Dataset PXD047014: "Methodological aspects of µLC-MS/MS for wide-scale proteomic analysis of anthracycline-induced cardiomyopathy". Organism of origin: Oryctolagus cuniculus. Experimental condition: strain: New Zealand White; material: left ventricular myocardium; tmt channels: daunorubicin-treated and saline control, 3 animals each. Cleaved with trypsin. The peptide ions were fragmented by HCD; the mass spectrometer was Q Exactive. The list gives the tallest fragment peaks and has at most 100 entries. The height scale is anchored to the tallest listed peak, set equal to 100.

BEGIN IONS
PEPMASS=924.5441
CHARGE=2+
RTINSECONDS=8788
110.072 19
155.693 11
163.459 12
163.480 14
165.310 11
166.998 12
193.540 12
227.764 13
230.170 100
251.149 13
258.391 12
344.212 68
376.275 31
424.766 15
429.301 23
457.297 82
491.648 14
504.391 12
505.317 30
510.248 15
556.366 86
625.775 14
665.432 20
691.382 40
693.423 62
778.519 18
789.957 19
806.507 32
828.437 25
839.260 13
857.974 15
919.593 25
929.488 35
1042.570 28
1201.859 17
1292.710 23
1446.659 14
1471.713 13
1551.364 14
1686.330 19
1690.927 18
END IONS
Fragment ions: immonium H 110.07; whole tag 230.17; internal HI 251.15; b1 344.21; y1 376.28; a2 429.30; b2 457.30; y2 505.32; b3 556.37; a4 665.43; y4 691.38; b4 693.42; b5 806.51; y5 828.44; b6 919.59; y6 929.49; y7 1042.57; y9 1292.71
Proposed sequence: [TMT6plex]-NLVHIITHGEEK[TMT6plex]
Confidence: 99%
Other possibilities: none
Formula: C77[13C]8H140N20[15N]2O23 | Calculated mass: 1847.0671 Da | Explained intensity: 69% | Backbone bonds with an ion: 10 of 11 | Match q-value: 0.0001 | Organism: Oryctolagus cuniculus | Precursor neutral mass: 1847.074 Da | Residues whose order the peaks leave open: G9-E10